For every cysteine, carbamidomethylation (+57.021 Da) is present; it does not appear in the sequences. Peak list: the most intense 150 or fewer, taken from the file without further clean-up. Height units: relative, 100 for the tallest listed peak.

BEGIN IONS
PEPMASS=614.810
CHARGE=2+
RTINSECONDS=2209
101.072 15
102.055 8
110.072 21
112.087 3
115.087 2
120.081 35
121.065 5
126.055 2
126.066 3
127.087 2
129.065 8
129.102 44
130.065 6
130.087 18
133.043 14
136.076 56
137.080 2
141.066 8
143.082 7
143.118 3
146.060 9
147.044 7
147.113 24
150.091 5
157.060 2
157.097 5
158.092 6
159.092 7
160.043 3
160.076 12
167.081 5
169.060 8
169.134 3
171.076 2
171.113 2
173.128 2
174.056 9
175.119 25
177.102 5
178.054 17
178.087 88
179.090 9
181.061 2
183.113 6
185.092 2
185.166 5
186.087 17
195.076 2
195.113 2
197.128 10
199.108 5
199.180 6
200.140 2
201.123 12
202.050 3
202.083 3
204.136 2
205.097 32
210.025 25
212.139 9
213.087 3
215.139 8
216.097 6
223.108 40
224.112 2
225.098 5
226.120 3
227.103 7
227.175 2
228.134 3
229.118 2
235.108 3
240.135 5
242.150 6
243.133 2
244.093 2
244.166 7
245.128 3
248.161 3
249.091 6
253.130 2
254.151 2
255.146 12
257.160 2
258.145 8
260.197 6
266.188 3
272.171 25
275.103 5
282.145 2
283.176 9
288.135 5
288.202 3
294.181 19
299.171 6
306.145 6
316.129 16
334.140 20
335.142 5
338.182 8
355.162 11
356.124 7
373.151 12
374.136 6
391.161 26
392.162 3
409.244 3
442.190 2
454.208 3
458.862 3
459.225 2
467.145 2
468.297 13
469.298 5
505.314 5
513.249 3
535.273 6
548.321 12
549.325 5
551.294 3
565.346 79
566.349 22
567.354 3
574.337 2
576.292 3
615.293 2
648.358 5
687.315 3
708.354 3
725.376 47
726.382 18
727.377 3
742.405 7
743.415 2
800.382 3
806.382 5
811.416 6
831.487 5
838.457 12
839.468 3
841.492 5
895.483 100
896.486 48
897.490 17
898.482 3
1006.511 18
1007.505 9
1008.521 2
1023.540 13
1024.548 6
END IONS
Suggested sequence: [+42.0106]-YQGLCPPVPR (very strong)
Mods: acetylation on the N-terminus; Monoisotopic mass: 1227.6070 Da; Matched intensity: 55%; Backbone bonds with an ion: 8 of 9; Protein: Angiotensin-converting enzyme (ACE, P12821); Position in protein: 1097-1106; Organism: Homo sapiens; Precursor neutral mass: 1227.605 Da; Residues whose order the peaks leave open: P7-V8
Matched peaks:
mz,ion
175.119,y1
272.171,y2
468.297,y4
565.346,y5
283.176,y5²⁺
725.376,y6
838.457,y7
895.483,y8
1023.540,y9
334.140,b2
391.161,b3
158.092,y1-NH3
255.146,y2-NH3
548.321,y5-NH3
708.354,y6-NH3
1006.511,y9-NH3
316.129,b2-H2O
373.151,b3-H2O
374.136,b3-NH3
178.087,a1
306.145,a2
143.118,int(GL-CO)
169.134,int(PV-CO)
171.113,int(GL)
186.087,int(QG)
195.113,int(PP)
197.128,int(PV)
294.181,int(PPV)
299.171,int(QGL)
454.208,int(CPPV)
101.072,imm. Q
112.087,imm. R-NH3
133.043,imm. C(cam)
136.076,imm. Y
137.080,imm. Y M+1
179.090,a1 M+1
335.142,b2 M+1
392.162,b3 M+1
469.298,y4 M+1
549.325,y5-NH3 M+1
566.349,y5 M+1
567.354,y5 M+2
726.382,y6 M+1
839.468,y7 M+1
896.486,y8 M+1
897.490,y8 M+2
1024.548,y9 M+1

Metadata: Origin (species): Homo sapiens. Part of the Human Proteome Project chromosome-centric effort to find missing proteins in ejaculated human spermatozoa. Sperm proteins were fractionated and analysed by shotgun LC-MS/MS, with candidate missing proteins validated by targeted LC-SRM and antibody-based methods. Conditions of this sample: material: ejaculated spermatozoa. Enzymatic digestion was performed using trypsin. Fragmentation technique: HCD.